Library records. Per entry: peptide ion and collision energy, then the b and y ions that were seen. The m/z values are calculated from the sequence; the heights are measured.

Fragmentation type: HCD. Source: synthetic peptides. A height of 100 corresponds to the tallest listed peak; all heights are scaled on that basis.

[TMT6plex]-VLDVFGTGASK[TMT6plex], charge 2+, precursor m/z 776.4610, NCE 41
```
329.239 / 45 b1
376.276 / 17 y1
442.323 / 16 b2
463.308 / 18 y2
534.345 / 7 y3
557.350 / 100 b3
591.366 / 15 y4
656.418 / 19 b4
692.414 / 8 y5
749.435 / 18 y6
803.486 / 8 b5
860.508 / 5 b6
896.504 / 13 y7
961.556 / 2 b7
995.572 / 8 y8
1018.577 / 3 b8
1089.614 / 2 b9
1110.599 / 4 y9
1223.683 / 4 y10
```

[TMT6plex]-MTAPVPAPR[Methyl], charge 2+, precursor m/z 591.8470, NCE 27
```
189.135 / 33 y1
286.187 / 18 y2
361.211 / 100 b1
454.277 / 28 y4
462.258 / 51 b2
533.295 / 93 b3
650.398 / 91 y6
721.436 / 27 y7
729.417 / 90 b5
822.483 / 57 y8
897.507 / 55 b7
```

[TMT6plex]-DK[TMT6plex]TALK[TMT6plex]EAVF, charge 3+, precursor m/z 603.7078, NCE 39
```
166.086 / 37 y1
265.155 / 16 y2
345.197 / 100 b1
351.731 / 32 b2^2
402.255 / 37 b3^2
437.774 / 68 b4^2
494.316 / 45 b5^2
672.945 / 11 b6^2
702.455 / 5 b2
732.963 / 26 y9^2
737.466 / 21 b7^2
772.984 / 16 b8^2
803.503 / 8 b3
822.492 / 13 y5
874.540 / 8 b4
935.576 / 11 y6
987.624 / 8 b5
1006.613 / 8 y7
1107.661 / 8 y8
```

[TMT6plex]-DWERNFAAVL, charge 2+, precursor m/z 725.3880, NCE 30
```
132.102 / 2 y1
231.170 / 9 y2
345.197 / 16 b1
465.735 / 6 b5^2
539.269 / 6 b6^2
574.788 / 16 b7^2
610.307 / 66 b8^2
659.841 / 100 b9^2
790.457 / 6 y7
816.420 / 3 b4
1077.531 / 3 b6
1105.579 / 12 y9
1148.569 / 3 b7
1219.606 / 7 b8
```